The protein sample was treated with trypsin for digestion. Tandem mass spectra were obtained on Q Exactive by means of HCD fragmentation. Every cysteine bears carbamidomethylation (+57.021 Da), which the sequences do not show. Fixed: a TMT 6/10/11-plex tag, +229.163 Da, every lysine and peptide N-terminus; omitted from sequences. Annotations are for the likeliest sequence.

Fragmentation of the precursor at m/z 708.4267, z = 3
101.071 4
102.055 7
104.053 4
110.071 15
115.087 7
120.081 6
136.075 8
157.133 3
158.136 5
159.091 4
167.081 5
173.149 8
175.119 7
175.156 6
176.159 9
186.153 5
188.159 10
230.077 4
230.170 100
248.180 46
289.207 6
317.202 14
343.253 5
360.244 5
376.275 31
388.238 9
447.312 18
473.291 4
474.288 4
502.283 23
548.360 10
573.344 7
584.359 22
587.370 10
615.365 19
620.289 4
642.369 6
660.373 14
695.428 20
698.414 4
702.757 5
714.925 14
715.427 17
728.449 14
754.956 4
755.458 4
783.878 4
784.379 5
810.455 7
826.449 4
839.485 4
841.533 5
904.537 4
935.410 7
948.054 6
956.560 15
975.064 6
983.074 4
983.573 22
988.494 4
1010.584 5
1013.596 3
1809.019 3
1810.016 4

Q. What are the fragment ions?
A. [(120.081, "immonium F"), (230.170, "whole tag"), (289.207, "a1"), (317.202, "b1"), (360.244, "a2"), (376.275, "y1"), (388.238, "b2"), (447.312, "y2"), (474.288, "a3"), (502.283, "b3"), (548.360, "y3"), (584.359, "y6^2"), (587.370, "a4"), (615.365, "b4"), (695.428, "y4"), (698.414, "y8^2"), (702.757, "precursor-NH3^3"), (714.925, "b9^2"), (715.427, "b9^2 13C"), (728.449, "b5"), (754.956, "y9^2"), (755.458, "y9^2 13C"), (810.455, "y5"), (841.533, "b6"), (956.560, "b7")]

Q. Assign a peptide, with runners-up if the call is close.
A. SANILLDKDFTAK
Assignment confidence: very high

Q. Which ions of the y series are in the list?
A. y1, y2, y3, y4, y5, y6, y8 and y9.